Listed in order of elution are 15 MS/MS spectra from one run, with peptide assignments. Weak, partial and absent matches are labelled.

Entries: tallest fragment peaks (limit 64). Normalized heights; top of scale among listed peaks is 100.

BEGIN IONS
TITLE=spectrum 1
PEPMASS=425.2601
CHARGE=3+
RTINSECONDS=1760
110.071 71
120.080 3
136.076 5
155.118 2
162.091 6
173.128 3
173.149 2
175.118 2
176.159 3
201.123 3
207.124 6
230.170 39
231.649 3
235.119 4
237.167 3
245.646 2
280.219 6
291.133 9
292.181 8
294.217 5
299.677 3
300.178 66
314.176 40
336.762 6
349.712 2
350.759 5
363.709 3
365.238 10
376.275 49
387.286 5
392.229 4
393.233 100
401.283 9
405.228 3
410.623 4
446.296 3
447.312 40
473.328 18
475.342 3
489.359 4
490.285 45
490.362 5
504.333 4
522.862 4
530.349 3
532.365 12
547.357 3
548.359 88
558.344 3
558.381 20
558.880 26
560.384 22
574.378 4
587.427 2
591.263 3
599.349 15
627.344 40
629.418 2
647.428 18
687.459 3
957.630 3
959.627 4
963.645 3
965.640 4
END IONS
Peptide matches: {"(+229.16)-YPHVTAK(+229.16)": "99%"}
Fragment ions:
y1 376.275
y2 447.312
y3 548.359
y4 647.428
b1 393.233
b2 490.285
b3 627.344
b3^2 314.176
b4^2 363.709
y3-H2O 530.349
y4-H2O 629.418
b5-H2O^2 405.228
a1 365.238
a3 599.349
int VT-CO 173.128
int VT 201.123
int PH-CO 207.124
int PH 235.119
Imm-H 110.071
Imm-Y 136.076
intact tag 230.170

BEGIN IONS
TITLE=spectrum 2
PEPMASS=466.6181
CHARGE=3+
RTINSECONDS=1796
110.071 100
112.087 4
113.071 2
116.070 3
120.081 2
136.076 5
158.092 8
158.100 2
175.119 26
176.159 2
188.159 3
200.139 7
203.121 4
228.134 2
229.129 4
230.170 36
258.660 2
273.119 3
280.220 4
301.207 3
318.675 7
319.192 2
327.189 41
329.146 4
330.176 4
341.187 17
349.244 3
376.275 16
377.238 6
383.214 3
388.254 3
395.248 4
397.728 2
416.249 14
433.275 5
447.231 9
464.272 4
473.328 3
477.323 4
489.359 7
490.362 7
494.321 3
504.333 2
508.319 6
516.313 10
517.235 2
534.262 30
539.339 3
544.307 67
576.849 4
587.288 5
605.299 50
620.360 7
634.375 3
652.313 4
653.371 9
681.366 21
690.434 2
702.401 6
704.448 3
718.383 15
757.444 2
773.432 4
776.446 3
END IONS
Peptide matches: {"(+229.16)-K(+229.16)WLEHAR": "90%"}
From protein: Delta-1-pyrroline-5-carboxylate dehydrogenase, mitochondrial (Aldh4a1, Q8CHT0)
Fragment ions:
y1 175.119
y3 383.214
b4^2 508.319
b5^2 576.849
y1-NH3 158.092
y2-NH3 229.129
Imm-H 110.071
Imm-R-NH3 112.087
intact tag 230.170

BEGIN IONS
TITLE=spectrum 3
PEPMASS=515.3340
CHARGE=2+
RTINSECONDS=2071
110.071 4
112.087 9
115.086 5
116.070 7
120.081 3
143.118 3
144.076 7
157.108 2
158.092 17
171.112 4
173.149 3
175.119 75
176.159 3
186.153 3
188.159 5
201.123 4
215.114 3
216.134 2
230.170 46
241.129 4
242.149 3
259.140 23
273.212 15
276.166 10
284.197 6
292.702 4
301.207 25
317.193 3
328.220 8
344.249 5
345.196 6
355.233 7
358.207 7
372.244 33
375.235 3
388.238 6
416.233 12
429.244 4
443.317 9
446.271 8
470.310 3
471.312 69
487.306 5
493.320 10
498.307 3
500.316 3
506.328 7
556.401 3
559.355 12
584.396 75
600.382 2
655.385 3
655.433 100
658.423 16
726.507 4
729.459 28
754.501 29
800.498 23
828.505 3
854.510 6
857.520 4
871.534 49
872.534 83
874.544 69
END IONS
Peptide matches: {"(+229.16)-AAVIAVTR": "99%"}
From protein: Pyruvate kinase PKLR (Pklr, P53657)
Fragment ions:
y1 175.119
y2 276.166
y3 375.235
y4 446.271
y5 559.355
y6 658.423
y7 729.459
b1 301.207
b2 372.244
b3 471.312
b4 584.396
b5 655.433
b6 754.501
y1-H2O 157.108
y1-NH3 158.092
y2-NH3 259.140
y3-NH3 358.207
y4-NH3 429.244
a1 273.212
a2 344.249
a3 443.317
a4 556.401
a6 726.507
p-H2O^2 506.328
int AV-CO 143.118
int AV 171.112
int VT 201.123
int AVI 284.197
int AVIA 355.233
Imm-R-NH3 112.087
intact tag 230.170

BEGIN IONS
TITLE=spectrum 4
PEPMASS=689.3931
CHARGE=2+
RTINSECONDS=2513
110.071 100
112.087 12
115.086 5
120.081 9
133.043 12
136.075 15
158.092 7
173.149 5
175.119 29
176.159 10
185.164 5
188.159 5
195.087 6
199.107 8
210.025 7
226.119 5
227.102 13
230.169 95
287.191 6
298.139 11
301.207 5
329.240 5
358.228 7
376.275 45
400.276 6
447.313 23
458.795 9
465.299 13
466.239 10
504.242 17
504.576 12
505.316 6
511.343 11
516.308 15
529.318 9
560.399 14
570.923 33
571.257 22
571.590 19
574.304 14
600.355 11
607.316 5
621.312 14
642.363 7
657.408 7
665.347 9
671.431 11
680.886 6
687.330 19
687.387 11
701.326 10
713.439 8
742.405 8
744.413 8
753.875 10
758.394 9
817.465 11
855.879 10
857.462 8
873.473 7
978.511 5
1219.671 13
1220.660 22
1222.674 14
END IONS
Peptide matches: {"(+229.16)-GLEAIC(+57.02)EK(+229.16)": "90%"}
From protein: Delta(24)-sterol reductase (Dhcr24, Q8VCH6)
Fragment ions:
y1 376.275
y2 505.316
y3 665.347
y6 978.511
b1 287.191
b2 400.276
b3 529.318
b4 600.355
b5 713.439
b6 873.473
p-NH3^2 680.886
Imm-C(cam) 133.043
intact tag 230.169

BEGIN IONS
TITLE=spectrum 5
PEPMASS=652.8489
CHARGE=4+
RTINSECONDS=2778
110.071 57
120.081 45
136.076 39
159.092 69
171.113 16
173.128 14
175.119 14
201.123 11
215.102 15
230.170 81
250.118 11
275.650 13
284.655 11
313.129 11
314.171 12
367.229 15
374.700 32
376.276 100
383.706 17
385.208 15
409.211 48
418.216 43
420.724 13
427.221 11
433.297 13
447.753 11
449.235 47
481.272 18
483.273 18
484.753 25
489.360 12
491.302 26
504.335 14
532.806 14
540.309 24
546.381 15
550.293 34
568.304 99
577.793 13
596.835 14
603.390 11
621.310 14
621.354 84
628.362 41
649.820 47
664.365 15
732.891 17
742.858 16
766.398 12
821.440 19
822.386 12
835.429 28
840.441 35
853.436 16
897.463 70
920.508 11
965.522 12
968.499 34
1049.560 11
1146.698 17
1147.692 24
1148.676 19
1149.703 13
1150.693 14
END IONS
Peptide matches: {"(+229.16)-SAQLQHAVQSQGFIGYC(+57.02)QK(+229.16)": "90%"}
From protein: Protein transport protein Sec31A (Sec31a, Q3UPL0)
Fragment ions:
y1 376.276
y2 504.335
y3 664.365
b6^2 447.753
b7^2 483.273
b8^2 532.806
b9^2 596.835
b12^2 732.891
Imm-H 110.071
Imm-F 120.081
Imm-Y 136.076
intact tag 230.170

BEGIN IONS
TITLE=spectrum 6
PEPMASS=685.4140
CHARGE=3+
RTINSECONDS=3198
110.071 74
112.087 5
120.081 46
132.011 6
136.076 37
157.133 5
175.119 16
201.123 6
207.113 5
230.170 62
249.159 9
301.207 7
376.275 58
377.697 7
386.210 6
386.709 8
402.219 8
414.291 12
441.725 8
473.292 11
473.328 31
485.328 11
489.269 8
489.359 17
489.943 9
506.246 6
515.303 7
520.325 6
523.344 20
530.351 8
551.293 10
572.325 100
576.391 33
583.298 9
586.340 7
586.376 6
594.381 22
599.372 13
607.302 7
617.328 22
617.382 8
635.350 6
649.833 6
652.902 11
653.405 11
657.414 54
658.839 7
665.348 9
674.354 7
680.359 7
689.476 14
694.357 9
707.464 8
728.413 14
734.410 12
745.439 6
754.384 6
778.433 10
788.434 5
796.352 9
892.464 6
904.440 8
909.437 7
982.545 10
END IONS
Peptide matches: {"(+229.16)-EK(+229.16)TQIYC(+57.02)ALLK(+229.16)": "90%"}
From protein: Aldehyde oxidase 3 (Aox3, G3X982)
Fragment ions:
y1 376.275
y2 489.359
b4^2 473.292
Imm-Y 136.076
intact tag 230.170

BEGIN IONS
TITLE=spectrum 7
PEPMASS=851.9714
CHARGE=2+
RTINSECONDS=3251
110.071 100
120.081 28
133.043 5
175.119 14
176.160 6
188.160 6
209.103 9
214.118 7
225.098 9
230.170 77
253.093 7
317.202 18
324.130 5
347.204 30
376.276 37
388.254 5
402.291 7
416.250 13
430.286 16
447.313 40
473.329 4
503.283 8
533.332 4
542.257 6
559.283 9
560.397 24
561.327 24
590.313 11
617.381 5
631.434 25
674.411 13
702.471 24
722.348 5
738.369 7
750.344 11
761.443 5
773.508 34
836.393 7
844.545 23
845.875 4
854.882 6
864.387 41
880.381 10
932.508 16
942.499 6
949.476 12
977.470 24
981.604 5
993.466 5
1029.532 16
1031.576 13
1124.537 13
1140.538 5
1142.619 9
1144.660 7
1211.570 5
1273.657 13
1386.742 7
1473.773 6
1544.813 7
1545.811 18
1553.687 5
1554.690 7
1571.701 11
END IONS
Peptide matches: {"(+229.16)-SIMISGNVLPDATR": "99%"}
From protein: Galectin-9 (Lgals9, O08573)
Fragment ions:
y1 175.119
y3 347.204
y5 559.283
y9 942.499
y10 1029.532
y11 1142.619
y12 1273.657
y13 1386.742
b1 317.202
b2 430.286
b3 561.327
b4 674.411
b5 761.443
b7 932.508
b8 1031.576
b9 1144.660
y5-NH3 542.257
a2 402.291
a3 533.332
intact tag 230.170

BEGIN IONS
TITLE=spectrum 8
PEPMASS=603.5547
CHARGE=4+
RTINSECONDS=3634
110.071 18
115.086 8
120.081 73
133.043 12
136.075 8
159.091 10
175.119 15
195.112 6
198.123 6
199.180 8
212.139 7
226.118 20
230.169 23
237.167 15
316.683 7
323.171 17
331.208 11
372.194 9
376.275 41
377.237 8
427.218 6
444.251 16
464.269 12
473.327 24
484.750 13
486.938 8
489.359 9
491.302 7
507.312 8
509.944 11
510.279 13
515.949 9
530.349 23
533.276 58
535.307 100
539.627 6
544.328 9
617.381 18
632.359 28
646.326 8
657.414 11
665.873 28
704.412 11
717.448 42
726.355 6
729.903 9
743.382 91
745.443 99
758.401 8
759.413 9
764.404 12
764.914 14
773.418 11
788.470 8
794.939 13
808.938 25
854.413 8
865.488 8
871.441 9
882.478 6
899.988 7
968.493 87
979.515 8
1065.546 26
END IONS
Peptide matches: {"(+229.16)-NLSLVTDC(+57.02)MEHALTSTHPR": "90%"}
From protein: 17-beta-hydroxysteroid dehydrogenase type 6 (Hsd17b6, Q9R092)
Fragment ions:
y1 175.119
y4 510.279
y8 882.478
b3 544.328
b4 657.414
Imm-H 110.071
Imm-C(cam) 133.043
intact tag 230.169
Likely also present: (+229.16)-FSAPLPPQPWEGVR, 3+, precursor 604.00. Ions: y3 331.208, b2 464.269, b3 535.307, b4 632.359, y5 646.326, y6 743.382, b5 745.443, y7 871.441, y8 968.493, y9 1065.546

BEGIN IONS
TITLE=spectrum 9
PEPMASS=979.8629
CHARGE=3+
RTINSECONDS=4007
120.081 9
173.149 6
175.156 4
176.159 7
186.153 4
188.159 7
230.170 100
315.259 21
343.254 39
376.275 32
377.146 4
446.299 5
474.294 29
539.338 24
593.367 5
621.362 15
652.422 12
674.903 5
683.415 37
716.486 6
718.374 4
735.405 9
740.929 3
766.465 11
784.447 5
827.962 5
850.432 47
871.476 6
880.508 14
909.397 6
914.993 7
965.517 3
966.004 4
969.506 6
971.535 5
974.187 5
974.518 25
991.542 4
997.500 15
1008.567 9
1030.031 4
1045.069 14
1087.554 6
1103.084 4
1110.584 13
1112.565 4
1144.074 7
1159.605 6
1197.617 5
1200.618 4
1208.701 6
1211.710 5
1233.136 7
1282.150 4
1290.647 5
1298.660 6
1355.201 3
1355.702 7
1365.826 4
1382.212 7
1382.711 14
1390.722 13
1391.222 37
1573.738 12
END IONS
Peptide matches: {"(+229.16)-TNLC(+57.02)ATWEALEAC(+57.02)K(+229.16)DAGLVK(+229.16)": "60%"}
Fragment ions:
y1 376.275
y5 716.486
y8^2 674.903
b4 718.374
p-NH3^3 974.187
intact tag 230.170

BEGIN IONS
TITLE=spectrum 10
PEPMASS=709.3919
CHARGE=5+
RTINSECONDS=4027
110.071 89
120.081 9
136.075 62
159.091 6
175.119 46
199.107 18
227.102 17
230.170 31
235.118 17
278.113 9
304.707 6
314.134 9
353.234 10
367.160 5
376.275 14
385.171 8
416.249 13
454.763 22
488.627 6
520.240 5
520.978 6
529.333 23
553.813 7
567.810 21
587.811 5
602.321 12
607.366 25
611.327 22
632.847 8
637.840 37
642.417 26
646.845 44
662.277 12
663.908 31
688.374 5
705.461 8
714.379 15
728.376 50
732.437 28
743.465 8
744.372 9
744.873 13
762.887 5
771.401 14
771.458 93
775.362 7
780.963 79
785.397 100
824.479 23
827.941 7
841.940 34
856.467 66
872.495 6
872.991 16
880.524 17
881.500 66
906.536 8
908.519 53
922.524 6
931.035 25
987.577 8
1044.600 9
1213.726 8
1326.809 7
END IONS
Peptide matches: {"(+229.16)-WILEHPESAYNLVNSPHLK(+229.16)PAWVLDR": "99%"}
From protein: Glycogen debranching enzyme (Agl, F8VPN4)
Fragment ions:
y1 175.119
y5 688.374
y7 856.467
y8 1213.726
y8^2 607.366
y9 1326.809
y9^2 663.908
y10^2 732.437
y10^3 488.627
y11^2 780.963
y11^3 520.978
y12^2 824.479
y13^2 881.500
y14^2 931.035
y15^2 987.577
y16^2 1044.600
b1 416.249
b2 529.333
b3 642.417
b4 771.458
b5 908.519
b5^2 454.763
b7^2 567.810
b8^2 611.327
b9^2 646.845
b10^2 728.376
b11^2 785.397
b12^2 841.940
y13-H2O^2 872.495
y13-NH3^2 872.991
y14-NH3^2 922.524
b8-H2O^2 602.321
b9-H2O^2 637.840
a4 743.465
a5 880.524
int PE-CO 199.107
int PE 227.102
int HP 235.118
int YN 278.113
int PES 314.134
int PESA 385.171
int PESAYN 662.277
int PHLK(+229.16) 705.461
Imm-H 110.071
Imm-Y 136.075
Imm-W 159.091
intact tag 230.170

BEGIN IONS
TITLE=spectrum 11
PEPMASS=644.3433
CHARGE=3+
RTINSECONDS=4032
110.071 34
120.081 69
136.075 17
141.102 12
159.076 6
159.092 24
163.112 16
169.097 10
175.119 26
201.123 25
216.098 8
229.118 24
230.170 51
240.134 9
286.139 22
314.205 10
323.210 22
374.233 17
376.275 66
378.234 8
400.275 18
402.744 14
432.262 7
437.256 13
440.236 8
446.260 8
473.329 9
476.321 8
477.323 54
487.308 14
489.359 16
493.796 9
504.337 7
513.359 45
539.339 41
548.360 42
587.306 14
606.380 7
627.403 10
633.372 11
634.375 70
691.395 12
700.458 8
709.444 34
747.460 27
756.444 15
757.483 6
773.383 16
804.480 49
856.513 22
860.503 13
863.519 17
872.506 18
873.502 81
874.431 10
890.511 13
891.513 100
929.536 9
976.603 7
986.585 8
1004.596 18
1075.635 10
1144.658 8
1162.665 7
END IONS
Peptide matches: {"(+229.16)-GLLMLDGQTWFQHR": "99%"}
From protein: Cytochrome P450 4A12A (Cyp4a12a, Q91WL5)
Fragment ions:
y1 175.119
y3 440.236
y4 587.306
y5 773.383
y6 874.431
b2 400.275
b3 513.359
b5 757.483
b6 872.506
b7 929.536
int LDG 286.139
Imm-H 110.071
Imm-F 120.081
Imm-W 159.092
intact tag 230.170

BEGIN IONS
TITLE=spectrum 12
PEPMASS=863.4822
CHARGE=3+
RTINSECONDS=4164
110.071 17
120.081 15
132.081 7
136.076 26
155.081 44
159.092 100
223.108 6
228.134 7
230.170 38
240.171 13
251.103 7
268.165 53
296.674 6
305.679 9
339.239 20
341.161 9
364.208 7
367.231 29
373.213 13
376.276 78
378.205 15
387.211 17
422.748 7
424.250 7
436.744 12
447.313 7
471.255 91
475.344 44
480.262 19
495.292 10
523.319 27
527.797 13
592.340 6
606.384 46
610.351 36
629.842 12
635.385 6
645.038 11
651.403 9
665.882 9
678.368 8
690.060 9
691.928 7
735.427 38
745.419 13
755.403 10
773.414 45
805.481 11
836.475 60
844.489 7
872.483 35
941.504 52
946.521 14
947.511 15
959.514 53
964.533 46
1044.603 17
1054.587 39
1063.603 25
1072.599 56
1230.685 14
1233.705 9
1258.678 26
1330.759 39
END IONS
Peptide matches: {"(+229.16)-HGVSYVSLWPGLVQTEMVK(+229.16)": "99%"}
From protein: Dehydrogenase/reductase SDR family member 1 (Dhrs1, Q99L04)
Fragment ions:
y1 376.276
y2 475.344
y3 606.384
y4 735.427
y5 836.475
y6 964.533
y7 1063.603
y9 1233.705
y10 1330.759
y10^2 665.882
b1 367.231
b2 424.250
b3 523.319
b4 610.351
b4^2 305.679
b5 773.414
b5^2 387.211
b6 872.483
b6^2 436.744
b7 959.514
b7^2 480.262
b8 1072.599
b9 1258.678
b9^2 629.842
b10^2 678.368
y6-H2O 946.521
y6-NH3 947.511
b4-H2O 592.340
b4-H2O^2 296.674
b5-H2O 755.403
b5-H2O^2 378.205
b7-H2O 941.504
b7-H2O^2 471.255
b8-H2O 1054.587
b8-H2O^2 527.797
a5 745.419
a6 844.489
a8 1044.603
a9 1230.685
int PG 155.081
int SY-CO 223.108
int VQ 228.134
int SY 251.103
int PGL 268.165
int WPG 341.161
int PGLVQ 495.292
Imm-H 110.071
Imm-Y 136.076
Imm-W 159.092
intact tag 230.170

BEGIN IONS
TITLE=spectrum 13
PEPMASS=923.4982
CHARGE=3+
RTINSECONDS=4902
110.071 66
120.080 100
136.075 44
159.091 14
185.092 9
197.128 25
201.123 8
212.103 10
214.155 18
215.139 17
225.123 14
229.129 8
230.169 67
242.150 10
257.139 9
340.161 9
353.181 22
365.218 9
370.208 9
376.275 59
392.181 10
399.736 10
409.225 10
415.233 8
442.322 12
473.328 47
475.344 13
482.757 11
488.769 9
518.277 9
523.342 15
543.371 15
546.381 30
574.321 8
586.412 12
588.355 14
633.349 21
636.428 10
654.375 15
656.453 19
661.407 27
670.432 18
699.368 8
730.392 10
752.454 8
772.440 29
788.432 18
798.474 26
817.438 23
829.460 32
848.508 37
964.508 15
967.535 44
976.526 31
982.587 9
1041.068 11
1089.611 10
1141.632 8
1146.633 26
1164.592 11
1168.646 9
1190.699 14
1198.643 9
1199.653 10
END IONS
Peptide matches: {"(+229.16)-GLGESGVFLGC(+57.02)SVFFAIHDAVK(+229.16)": "99%"}
From protein: Aldehyde oxidase 1 (Aox1, O54754)
Fragment ions:
y1 376.275
y2 475.344
y3 546.381
y4 661.407
y5^2 399.736
y7 982.587
b6 730.392
b7 829.460
b8 976.526
b9 1089.611
b10 1146.633
Imm-H 110.071
Imm-F 120.080
intact tag 230.169
Likely also present: (+229.16)-NPVNYFAEVEQM(+15.99)AFDPSNMPPGIEPSPDK(+229.16), 4+, precursor 924.45. Ions: y3 588.355, b4 654.375, y5 772.440, b5 817.438, b6 964.508, b8 1164.592, y9 1168.646

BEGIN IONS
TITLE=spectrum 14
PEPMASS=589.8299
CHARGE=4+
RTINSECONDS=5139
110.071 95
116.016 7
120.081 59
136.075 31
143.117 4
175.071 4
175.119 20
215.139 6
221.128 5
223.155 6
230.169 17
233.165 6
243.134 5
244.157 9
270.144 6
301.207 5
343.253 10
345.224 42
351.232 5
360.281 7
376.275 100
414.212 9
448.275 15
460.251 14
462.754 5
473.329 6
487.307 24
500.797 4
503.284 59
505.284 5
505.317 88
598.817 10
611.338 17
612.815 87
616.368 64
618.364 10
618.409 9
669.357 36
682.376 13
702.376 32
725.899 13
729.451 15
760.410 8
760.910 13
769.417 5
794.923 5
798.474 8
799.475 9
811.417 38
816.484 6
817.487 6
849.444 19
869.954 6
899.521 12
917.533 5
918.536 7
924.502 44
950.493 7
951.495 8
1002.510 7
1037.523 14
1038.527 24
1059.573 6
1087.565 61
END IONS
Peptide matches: {"(+229.16)-AFYAELYHIISSNLEK(+229.16)": "99%"}
From protein: Proteasome activator complex subunit 2 (Psme2, P97372)
Fragment ions:
y1 376.275
y2 505.317
b1 301.207
b2 448.275
b3 611.338
b4 682.376
b5 811.417
b6 924.502
b7 1087.565
b8^2 612.815
b9^2 669.357
b10^2 725.899
b11^2 769.417
b13^2 869.954
y2-H2O 487.307
y2-H2O^2 244.157
b11-H2O^2 760.410
a7 1059.573
int SS 175.071
int EL-CO 215.139
int EL 243.134
int LYH 414.212
Imm-H 110.071
Imm-F 120.081
Imm-Y 136.075
intact tag 230.169
b11-H2O^2 M+1 760.910
Likely also present: (+229.16)-LC(+57.02)LISTFLEDGIR, 3+, precursor 589.33. Ions: y1 175.119, y3 345.224, y4 460.251, b2 503.284, b3 616.368, y6 702.376, b4 729.451, b5 816.484, y7 849.444, b6 917.533, y8 950.493, y9 1037.523

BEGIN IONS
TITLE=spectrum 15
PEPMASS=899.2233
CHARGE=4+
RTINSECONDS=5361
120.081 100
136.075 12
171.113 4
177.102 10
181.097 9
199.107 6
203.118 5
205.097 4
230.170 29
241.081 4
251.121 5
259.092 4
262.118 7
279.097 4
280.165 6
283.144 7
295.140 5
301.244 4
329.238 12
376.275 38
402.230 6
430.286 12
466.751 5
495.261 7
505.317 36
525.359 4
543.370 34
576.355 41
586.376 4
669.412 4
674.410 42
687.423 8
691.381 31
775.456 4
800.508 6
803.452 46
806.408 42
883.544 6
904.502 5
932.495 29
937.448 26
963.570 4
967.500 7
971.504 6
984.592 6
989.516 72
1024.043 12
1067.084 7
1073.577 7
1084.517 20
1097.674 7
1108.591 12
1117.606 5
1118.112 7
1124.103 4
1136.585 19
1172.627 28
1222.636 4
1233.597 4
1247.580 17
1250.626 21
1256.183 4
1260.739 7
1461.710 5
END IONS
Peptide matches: {"(+229.16)-VTLMEEGFNPTVIK(+229.16)DTLYFMDDAEK(+229.16)": "99%"}
From protein: Long-chain fatty acid transport protein 2 (Slc27a2, O35488)
Fragment ions:
y1 376.275
y2 505.317
y3 576.355
y4 691.381
y5 806.408
y6 937.448
y7 1084.517
y8 1247.580
y10 1461.710
y12^2 967.500
y13^2 1024.043
y14^2 1073.577
y15^2 1124.103
y16^2 1172.627
b1 329.238
b2 430.286
b3 543.370
b4 674.410
b5 803.452
b6 932.495
b7 989.516
b8 1136.585
b9 1250.626
b15^2 1067.084
b16^2 1117.606
y3-NH3^2 280.165
b3-H2O 525.359
b7-H2O 971.504
b9-NH3 1233.597
a1 301.244
a5 775.456
a6 904.502
a8 1108.591
a9 1222.636
int PT-CO 171.113
int GF-CO 177.102
int PT-H2O 181.097
int PT 199.107
int GF 205.097
int EE-H2O 241.081
int EE 259.092
int FN 262.118
int IK(+229.16)D 586.376
int IK(+229.16)DT 687.423
int PTVIK(+229.16)D 883.544
Imm-F 120.081
Imm-Y 136.075
intact tag 230.170
b16^2 M+1 1118.112

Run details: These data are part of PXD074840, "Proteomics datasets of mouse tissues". This sample is of Mus musculus origin. Recorded for this sample: strain: C57BL/6N; sex: male and female mixed in TMT set. Proteins were subjected to digestion with trypsin. Data were collected with HCD fragmentation on Orbitrap Exploris 240.